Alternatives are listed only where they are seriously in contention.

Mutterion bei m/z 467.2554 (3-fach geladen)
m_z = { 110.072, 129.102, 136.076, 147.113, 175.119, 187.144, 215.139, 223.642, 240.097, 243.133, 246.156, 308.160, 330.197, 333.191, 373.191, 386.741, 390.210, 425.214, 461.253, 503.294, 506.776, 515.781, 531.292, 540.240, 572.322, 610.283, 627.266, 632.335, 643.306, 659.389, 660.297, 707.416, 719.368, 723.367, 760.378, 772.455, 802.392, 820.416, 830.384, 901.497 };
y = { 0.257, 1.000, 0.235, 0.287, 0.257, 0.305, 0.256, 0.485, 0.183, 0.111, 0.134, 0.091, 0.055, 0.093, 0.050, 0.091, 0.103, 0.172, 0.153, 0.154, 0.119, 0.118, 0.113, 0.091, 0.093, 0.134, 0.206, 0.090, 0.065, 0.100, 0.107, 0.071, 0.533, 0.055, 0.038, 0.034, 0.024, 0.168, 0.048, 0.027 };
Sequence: QQLEELKQQQK (0.99)
Mods: none
Elemental formula: C59H102N18O21
Monoisotopic mass: 1398.7467 Da
Matched intensity: 38%
Cleavages seen: 7 of 10
Source protein: Guanine nucleotide-binding protein-like 3 (Gnl3, Q8CI11)
Position in protein: 69-79
Organism: Mus musculus
Neutral mass: 1398.744 Da
Fragment annotation:
129.102	y(1)-H2O
147.113	y(1)
240.097	b(2)-NH3
330.197	y(5)(2+)
386.741	y(6)(2+)
461.253	p-H2O(3+)
506.776	y(8)-H2O(2+)
515.781	y(8)(2+)
531.292	y(4)
572.322	y(9)(2+)
610.283	b(5)-H2O
659.389	y(5)
723.367	b(6)-H2O
772.455	y(6)
901.497	y(7)

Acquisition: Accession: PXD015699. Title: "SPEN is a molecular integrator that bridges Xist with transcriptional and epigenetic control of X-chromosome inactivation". organism=Mus musculus. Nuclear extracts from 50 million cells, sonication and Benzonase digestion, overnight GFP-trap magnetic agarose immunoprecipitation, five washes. Sample conditions: material: nuclear extract; extract: GFP-trap immunoprecipitate. Digestion: trypsin. Setup: Q Exactive HF-X, HCD.